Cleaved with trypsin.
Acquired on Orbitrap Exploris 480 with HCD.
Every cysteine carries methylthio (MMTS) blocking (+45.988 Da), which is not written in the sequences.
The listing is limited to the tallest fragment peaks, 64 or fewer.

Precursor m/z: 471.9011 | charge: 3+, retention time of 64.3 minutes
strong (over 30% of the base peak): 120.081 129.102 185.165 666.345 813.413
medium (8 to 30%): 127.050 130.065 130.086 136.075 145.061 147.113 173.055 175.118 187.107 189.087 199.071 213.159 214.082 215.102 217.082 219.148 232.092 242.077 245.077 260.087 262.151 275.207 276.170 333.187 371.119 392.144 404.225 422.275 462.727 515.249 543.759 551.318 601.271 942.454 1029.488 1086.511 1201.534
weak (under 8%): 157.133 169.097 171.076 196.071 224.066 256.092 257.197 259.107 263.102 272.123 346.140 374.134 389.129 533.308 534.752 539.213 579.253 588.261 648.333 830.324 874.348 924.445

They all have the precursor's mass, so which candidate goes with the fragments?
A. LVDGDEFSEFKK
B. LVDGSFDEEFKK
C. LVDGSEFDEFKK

LVDGSEFDEFKK, candidate C. Match counts for b and y ions: 11 for A, 12 for B and 14 for C.

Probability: 99%
Fragment annotation: 147.113 y1, 275.207 y2, 422.275 y3, 551.318 y4, 666.345 y5, 813.413 y6, 942.454 y7, 1029.488 y8, 515.249 y8^2, 1086.511 y9, 543.759 y9^2, 1201.534 y10, 601.271 y10^2, 213.159 b2, 129.102 y1-18, 130.086 y1-17, 257.197 y2-18, 533.308 y4-18, 648.333 y5-18, 924.445 y7-18, 462.727 y7-18^2, 534.752 y9-18^2, 185.165 a2, 127.050 int GS-18, 145.061 int GS, 173.055 int DG, 187.107 int VD-28, 189.087 int SE-28, 199.071 int SE-18, 215.102 int VD, 217.082 int SE, 242.077 int DGS-18, 245.077 int DE, 260.087 int DGS, 263.102 int FD, 272.123 int VDG, 276.170 int FK, 374.134 int EFD-18, 389.129 int DGSE, 392.144 int EFD, 539.213 int FDEF, 120.081 imm F